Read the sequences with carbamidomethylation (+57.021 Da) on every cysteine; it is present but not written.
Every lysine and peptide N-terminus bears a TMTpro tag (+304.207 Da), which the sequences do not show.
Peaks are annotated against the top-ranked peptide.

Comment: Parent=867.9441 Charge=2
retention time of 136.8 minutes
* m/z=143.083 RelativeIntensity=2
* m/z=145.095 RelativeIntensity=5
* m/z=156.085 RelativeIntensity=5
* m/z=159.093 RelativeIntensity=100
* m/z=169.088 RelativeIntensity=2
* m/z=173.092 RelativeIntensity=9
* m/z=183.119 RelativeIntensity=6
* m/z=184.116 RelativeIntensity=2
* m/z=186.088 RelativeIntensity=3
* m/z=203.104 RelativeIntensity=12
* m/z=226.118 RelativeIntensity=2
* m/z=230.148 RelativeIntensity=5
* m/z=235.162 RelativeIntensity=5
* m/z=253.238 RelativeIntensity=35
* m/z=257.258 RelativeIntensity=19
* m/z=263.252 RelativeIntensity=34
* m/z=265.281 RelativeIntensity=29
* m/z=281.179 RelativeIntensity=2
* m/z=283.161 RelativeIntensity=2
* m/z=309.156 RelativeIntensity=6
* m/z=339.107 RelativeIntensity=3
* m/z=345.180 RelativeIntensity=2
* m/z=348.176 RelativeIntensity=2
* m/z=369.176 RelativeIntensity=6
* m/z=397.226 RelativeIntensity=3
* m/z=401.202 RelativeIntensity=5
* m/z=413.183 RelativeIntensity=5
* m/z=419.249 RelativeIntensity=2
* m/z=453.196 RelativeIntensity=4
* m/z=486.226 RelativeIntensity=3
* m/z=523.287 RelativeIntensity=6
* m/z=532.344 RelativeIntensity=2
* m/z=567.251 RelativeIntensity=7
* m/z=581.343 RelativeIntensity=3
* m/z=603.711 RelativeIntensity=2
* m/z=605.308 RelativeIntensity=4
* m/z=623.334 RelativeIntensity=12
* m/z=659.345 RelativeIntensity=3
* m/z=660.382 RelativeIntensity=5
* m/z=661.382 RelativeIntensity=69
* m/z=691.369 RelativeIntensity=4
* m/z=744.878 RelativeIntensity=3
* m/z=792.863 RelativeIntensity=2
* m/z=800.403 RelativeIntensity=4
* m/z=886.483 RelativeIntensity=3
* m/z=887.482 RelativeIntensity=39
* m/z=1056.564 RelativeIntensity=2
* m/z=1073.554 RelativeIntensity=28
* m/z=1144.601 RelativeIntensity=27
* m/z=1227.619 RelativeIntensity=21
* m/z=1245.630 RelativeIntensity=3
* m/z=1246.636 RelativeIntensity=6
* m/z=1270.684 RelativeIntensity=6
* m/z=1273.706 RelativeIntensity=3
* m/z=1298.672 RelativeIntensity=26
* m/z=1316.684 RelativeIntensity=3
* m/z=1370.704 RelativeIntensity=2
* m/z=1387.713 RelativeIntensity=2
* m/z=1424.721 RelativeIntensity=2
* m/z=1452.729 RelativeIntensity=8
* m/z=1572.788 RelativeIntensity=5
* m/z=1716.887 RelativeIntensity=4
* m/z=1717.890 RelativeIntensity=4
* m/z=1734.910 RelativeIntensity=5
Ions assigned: 348.176 y3, 419.249 b1, 532.344 b2, 661.382 b3, 887.482 b5, 1073.554 b6, 1144.601 b7, 1245.630 b8, 1316.684 b9, 1387.713 b10, 401.202 y4-H2O, 1227.619 b8-H2O, 1298.672 b9-H2O, 1370.704 b10-NH3, 143.083 internal-AA, 145.095 internal-AT-CO, 173.092 internal-AT, 413.183 internal-PEW, 159.093 imm W
Call: NLEPEWATAATEV (99%)
Modifications: only the fixed ones
Formula: C71[13C]7H120N16[15N]2O26
Calculated mass: 1733.8797 Da
Intensity explained: 54%
Cleavage: one end was not made by the enzyme
Order taken from the database: P4-E5, T11-V13

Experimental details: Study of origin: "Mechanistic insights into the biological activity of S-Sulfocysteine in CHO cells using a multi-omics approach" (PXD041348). The analysed material came from Cricetulus griseus. Sample details: run type: fraction series; strain: CHO-K1 GS; material: cells; extract: tryptic peptides, high pH reversed-phase fraction; fraction: fraction 1. Protease used: trypsin. The measurements were made on timsTOF Pro.